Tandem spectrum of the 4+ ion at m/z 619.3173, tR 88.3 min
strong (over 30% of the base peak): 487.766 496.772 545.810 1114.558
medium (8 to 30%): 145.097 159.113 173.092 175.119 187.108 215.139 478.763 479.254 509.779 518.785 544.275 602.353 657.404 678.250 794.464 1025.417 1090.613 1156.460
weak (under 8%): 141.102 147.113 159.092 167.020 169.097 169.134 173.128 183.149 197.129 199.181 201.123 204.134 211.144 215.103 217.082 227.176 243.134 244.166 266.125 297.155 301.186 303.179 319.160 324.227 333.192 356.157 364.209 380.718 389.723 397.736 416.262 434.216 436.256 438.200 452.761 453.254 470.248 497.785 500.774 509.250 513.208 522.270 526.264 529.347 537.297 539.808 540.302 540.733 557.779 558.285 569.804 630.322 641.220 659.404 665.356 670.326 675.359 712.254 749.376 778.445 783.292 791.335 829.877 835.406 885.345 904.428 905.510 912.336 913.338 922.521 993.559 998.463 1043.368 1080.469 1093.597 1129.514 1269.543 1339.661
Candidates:
- IEAAHCLACDMLIPAQHQLLQR (99%)
Modified residues: none
Precursor mass error: +0.4 ppm
Cleavages seen: 12 of 21
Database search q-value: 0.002
Source protein: A-kinase anchor protein 8 (Akap8, Q63014)
Residues: 474-495
Species: Rattus norvegicus
Peak labels:
545.81 → y(9)++
794.46 → y(6)
1090.61 → y(9)
657.40 → y(5)
602.35 → y(10)++
215.14 → a(2)
175.12 → y(1)
993.56 → y(8)
922.52 → y(7)
529.35 → y(4)
297.16 → internal PAQ
243.13 → b(2)
453.25 → y(7)-NH3++
324.23 → internal LIP
537.30 → y(9)-NH3++
397.74 → y(6)++
364.21 → y(9)+++
416.26 → y(3)
522.27 → b(5)
303.18 → y(2)
434.22 → internal PAQH
675.36 → internal PAQHQL

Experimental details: Taxonomy: Rattus norvegicus. The study asks how the activated GLP-1 receptor in pancreatic beta cells links to mitochondrial remodelling. Anti-FLAG co-immunoprecipitates from rat INS-1 832/3 cells stably expressing SNAP/FLAG-tagged human GLP-1R were analysed by label-free LC-MS/MS to define receptor interactors under vehicle versus brief agonist stimulation. The sample: material: beta cell line (insulinoma cells); extract: anti-FLAG co-immunoprecipitate, on-bead tryptic digest. enzyme=trypsin. Instrument used: Q Exactive. Fragmentation used: HCD.